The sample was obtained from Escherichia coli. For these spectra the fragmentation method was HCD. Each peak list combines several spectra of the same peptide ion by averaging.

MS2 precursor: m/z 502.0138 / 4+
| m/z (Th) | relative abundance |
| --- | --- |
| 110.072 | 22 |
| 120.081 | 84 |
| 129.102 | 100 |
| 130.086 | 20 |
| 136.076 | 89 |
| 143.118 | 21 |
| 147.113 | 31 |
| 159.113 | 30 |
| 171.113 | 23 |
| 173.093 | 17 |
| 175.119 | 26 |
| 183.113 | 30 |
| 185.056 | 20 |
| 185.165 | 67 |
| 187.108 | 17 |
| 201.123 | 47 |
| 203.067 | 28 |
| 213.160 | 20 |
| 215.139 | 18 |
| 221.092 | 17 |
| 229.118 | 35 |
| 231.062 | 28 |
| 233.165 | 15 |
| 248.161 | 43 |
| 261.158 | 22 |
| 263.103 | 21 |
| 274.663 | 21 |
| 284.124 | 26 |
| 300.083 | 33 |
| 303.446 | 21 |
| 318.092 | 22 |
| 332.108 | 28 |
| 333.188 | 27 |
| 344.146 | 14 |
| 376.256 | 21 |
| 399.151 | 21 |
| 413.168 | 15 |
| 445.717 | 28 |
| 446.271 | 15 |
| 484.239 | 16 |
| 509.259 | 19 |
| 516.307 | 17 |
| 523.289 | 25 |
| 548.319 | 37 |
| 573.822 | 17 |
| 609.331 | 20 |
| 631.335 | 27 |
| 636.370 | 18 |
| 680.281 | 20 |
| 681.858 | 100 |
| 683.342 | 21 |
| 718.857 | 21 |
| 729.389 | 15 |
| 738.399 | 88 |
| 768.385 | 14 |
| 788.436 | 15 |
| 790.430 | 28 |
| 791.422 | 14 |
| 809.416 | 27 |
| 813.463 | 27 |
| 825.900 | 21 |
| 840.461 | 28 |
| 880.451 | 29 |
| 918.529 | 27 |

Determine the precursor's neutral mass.
2004.026 Da, found by subtracting 1.00728 from the m/z and multiplying the difference by 4.

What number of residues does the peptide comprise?
Length: 18 residues.

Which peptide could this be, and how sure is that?
LDDSVITDDIKDDAIKTK
Confidence: 0.99

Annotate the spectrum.
681.858: y12²⁺, 129.102: y1-H2O, 738.399: y13²⁺, 201.123: a2, 248.161: y2, 229.118: b2, 300.083: internal-DDS-H2O, 147.113: y1, 880.451: y16-NH3²⁺, 790.430: y7, 332.108: internal-TDD, 918.529: y8, 631.335: y11²⁺, 318.092: internal-DDS, 376.256: y3, 130.086: y1-NH3, 516.307: y9²⁺, 573.822: y10²⁺, 413.168: b4-H2O, 729.389: y13-H2O²⁺, 344.146: b3, 791.422: y7 13C